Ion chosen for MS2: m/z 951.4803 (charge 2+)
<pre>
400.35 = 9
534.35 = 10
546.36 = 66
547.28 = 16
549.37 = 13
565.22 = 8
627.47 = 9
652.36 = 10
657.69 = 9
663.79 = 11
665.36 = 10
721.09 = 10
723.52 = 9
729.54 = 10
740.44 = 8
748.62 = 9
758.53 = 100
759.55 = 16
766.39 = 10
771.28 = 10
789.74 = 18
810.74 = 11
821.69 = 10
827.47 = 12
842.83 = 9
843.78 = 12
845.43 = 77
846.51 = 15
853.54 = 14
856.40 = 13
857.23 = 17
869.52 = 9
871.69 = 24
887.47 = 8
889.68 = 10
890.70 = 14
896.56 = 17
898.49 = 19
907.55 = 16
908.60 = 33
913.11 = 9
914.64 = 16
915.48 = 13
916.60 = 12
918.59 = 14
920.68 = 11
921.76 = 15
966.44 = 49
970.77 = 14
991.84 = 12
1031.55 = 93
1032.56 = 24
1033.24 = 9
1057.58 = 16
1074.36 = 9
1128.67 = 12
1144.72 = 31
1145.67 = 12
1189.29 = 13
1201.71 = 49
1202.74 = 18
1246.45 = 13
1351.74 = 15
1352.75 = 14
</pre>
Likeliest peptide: GLLSSDQGLVSSPDGAAATR [90%]
Elemental formula: C78H132N24O31 | Calculated mass: 1900.9490 Da | Mass error: -1.6 ppm | Bond coverage: 6 of 19 | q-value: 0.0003 | Neutral mass: 1900.946 Da
Identified fragments: y8 or b8 at 758.53, y11 at 1031.55, y9 at 845.43, y6 at 546.36, y13 at 1201.71, y12 at 1144.72, y11 isotope at 1032.56, b9 at 871.69, y13 isotope at 1202.74, y6 isotope at 547.28, b11 at 1057.58, y9 isotope at 846.51, b9-H2O at 853.54, b10 at 970.77, y9-H2O at 827.47, y12 isotope at 1145.67, y4-H2O at 400.35, b8-H2O or y8-H2O at 740.44

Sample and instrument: Organisms in this study: Triticum aestivum and [Pennisetum] glaucum subsp. monodii. SDS/phenol protein extraction, SDS-PAGE pre-fractionation, in-gel trypsin digestion; 1 µg peptides on EASY-Spray C18 50 cm column, 90 min gradient, nESI-MS/MS on LTQ Orbitrap Elite, top-20 CID data-dependent acquisition; NSAF label-free quantification. Sample details: extract: total protein, SDS-PAGE pre-fractionated, in-gel tryptic digest. The enzyme used for digestion was trypsin. Spectra were acquired by CID fragmentation; the instrument was LTQ Orbitrap Elite. The fragment scans are low resolution (about ±0.5 m/z).